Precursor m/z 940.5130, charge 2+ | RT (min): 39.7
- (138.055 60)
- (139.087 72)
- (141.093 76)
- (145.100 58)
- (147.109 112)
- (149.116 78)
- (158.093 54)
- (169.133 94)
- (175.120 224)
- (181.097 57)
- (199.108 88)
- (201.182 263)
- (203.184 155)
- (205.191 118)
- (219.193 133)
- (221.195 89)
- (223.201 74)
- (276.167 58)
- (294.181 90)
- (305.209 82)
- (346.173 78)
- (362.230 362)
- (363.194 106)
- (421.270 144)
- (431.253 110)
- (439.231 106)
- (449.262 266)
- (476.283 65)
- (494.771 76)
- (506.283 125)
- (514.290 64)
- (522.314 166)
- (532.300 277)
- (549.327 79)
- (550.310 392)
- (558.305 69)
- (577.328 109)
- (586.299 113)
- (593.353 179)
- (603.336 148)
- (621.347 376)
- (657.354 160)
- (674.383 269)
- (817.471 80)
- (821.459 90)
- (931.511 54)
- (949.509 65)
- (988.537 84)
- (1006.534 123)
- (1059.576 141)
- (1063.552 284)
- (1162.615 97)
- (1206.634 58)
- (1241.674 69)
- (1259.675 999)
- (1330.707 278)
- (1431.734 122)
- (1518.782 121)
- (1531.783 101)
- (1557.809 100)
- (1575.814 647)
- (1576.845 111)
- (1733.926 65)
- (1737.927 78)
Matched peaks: {"175.120": "y1 +R", "276.167": "y2 +T", "363.194": "y3 +S", "476.283": "y4 +I", "577.328": "y5 +T", "674.383": "y6 +P", "821.459": "y7 +F", "949.509": "y9 +GA", "1006.534": "y10 +G", "1063.552": "y11 +G", "1162.615": "y12 +V", "1259.675": "y13 +P", "1330.707": "y14 +A", "1431.734": "y15 +T", "1518.782": "y16 +S", "362.230": "b1 +(itraq8)-G", "449.262": "b2 +S", "550.310": "b3 +T", "621.347": "b4 +A", "817.471": "b6 +PV", "931.511": "b8 +GG", "988.537": "b9 +G", "1059.576": "b10 +A", "1206.634": "b11 +F", "158.093": "y1-NH3", "346.173": "y3-NH3", "657.354": "y6-NH3", "494.771": "y10-H2O^2", "1241.674": "y13-H2O", "431.253": "b2-H2O", "532.300": "b3-H2O", "603.336": "b4-H2O", "421.270": "a2", "522.314": "a3", "593.353": "a4", "181.097": "int(PT-H2O)", "199.108": "int(PT)", "439.231": "int(PVGGGA)", "305.209": "tag ion"}
Possible sequences:
- (itraq8)-GSTAPVGGGAFPTISTR 99%
PTMs: an iTRAQ 8-plex tag on the N-terminus; Calculated monoisotopic mass: 1879.0106 Da; Mass error: +0.4 ppm; Matched intensity: 69%; Neutral mass: 1879.011 Da; Stretches of unproven order: none

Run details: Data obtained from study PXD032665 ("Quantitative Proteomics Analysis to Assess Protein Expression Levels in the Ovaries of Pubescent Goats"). The sample material stems from Capra hircus. Experimental condition: strain: Anhui white goat; material: ovary; itraq mix: prepubertal and pubertal ovaries. The peptides come from proteins digested with trypsin. Spectrometer: Q Exactive HF.